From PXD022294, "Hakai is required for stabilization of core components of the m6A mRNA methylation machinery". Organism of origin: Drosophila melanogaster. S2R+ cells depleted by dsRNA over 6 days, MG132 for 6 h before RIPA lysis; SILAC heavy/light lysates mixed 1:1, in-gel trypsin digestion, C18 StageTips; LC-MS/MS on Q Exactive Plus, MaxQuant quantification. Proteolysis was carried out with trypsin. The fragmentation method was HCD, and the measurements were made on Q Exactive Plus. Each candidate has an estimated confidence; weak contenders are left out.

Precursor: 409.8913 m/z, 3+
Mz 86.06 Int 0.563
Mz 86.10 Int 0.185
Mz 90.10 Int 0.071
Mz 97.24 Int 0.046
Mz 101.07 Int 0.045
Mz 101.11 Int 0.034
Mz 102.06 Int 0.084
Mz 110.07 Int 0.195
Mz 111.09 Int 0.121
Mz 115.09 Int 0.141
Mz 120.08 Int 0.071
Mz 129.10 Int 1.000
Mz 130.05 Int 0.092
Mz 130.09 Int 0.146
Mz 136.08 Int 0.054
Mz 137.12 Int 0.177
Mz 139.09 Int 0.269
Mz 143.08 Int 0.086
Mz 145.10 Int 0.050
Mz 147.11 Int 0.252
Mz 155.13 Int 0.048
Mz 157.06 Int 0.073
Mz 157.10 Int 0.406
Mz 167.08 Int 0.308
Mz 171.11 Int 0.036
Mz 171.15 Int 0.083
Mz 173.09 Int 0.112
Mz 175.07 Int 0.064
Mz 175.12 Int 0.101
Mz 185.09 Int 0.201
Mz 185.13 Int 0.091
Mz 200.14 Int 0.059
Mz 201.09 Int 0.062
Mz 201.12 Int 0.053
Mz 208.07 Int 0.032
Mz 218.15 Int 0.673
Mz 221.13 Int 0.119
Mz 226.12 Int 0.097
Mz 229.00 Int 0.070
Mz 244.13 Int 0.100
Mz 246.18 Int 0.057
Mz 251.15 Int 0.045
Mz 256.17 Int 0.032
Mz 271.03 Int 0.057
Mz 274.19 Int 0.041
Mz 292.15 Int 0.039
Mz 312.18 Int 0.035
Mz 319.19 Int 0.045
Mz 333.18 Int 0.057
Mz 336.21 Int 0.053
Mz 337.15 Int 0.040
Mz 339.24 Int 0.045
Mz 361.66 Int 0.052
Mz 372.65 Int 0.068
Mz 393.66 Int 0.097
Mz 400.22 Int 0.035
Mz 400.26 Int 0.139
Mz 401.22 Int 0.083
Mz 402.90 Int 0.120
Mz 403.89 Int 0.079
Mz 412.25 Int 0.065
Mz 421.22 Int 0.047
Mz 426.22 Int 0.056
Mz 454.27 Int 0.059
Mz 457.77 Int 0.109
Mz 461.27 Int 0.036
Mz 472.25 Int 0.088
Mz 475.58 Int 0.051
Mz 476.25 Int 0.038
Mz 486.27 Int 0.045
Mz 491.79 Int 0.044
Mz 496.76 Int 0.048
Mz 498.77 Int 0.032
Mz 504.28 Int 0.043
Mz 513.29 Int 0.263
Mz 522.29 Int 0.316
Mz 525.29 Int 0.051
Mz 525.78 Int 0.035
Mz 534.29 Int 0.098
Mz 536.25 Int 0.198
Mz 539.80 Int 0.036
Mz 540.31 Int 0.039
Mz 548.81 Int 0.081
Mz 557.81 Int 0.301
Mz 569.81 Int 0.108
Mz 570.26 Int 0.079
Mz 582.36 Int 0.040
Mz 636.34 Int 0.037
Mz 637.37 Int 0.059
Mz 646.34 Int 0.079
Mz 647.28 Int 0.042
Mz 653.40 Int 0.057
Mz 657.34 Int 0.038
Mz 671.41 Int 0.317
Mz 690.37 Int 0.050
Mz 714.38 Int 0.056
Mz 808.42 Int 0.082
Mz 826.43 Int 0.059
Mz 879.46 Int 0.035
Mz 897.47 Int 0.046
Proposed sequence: [+42.0106]-AAEDKPLKDAK, probability 0.85
Modified residues: acetylation on the N-terminus; Elemental formula: C53H90N14O19; Calculated mass: 1226.6507 Da; Backbone bonds with an ion: 9 of 10; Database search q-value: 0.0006; From protein: Adenosylhomocysteinase-like 1 (AhcyL1, Q9VZX9); Taxon: Drosophila melanogaster; Observed mass: 1226.652 Da; Stretches of unproven order: P6-L7
Fragment matches: [(86.06, "a1"), (86.10, "L/I immonium"), (101.11, "K immonium"), (102.06, "E immonium"), (129.10, "y1-H2O"), (130.09, "y1-NH3"), (147.11, "y1"), (157.10, "a2"), (167.08, "b2-H2O"), (173.09, "int AE-CO"), (185.09, "b2"), (200.14, "y2-H2O"), (201.09, "int AE"), (201.12, "y2-NH3"), (218.15, "y2"), (244.13, "int DK"), (333.18, "y3"), (336.21, "y6++"), (339.24, "int KPL"), (400.26, "y7++"), (403.89, "prec-H2O+++"), (454.27, "int DKPL"), (457.77, "y8++"), (461.27, "y4"), (496.76, "b9-H2O++"), (513.29, "y9-H2O++"), (522.29, "y9++"), (548.81, "y10-H2O++"), (557.81, "y10++"), (653.40, "y6-H2O"), (671.41, "y6")]